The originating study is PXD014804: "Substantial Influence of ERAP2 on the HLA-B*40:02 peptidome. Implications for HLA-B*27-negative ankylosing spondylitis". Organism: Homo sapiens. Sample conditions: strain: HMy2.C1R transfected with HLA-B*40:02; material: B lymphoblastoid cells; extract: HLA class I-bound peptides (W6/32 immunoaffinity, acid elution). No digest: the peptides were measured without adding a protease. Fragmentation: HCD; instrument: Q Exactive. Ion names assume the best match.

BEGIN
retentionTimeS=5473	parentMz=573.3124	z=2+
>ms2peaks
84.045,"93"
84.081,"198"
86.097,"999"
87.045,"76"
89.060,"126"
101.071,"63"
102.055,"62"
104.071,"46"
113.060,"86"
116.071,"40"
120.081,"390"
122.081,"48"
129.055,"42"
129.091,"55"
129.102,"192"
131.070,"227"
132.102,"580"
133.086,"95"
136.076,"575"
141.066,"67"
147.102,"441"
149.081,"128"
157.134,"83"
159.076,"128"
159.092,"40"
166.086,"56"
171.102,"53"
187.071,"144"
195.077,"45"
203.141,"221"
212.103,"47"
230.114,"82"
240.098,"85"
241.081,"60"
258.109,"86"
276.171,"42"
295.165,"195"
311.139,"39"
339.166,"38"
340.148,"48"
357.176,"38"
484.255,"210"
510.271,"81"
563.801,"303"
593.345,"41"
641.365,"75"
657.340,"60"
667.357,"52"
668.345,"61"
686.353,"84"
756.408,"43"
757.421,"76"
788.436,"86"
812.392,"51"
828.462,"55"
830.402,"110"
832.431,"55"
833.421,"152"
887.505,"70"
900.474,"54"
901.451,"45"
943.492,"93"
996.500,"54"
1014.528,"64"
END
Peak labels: 84.045 immonium E-H2O, 84.081 immonium K-NH3, 86.097 immonium L/I, 102.055 immonium E, 132.102 y1, 159.076 a2, 159.092 immonium W, 187.071 b2, 203.141 y2, 812.392 b7-H2O, 830.402 b7, 943.492 b8, 1014.528 b9
Putative IDs:
#1 GETDWKLIAI | probable
Modifications: none | Formula: C53H84N12O16 | Monoisotopic mass: 1144.6128 Da | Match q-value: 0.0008 | Neutral mass: 1144.610 Da | Order taken from the database: G1-E2, T3-L7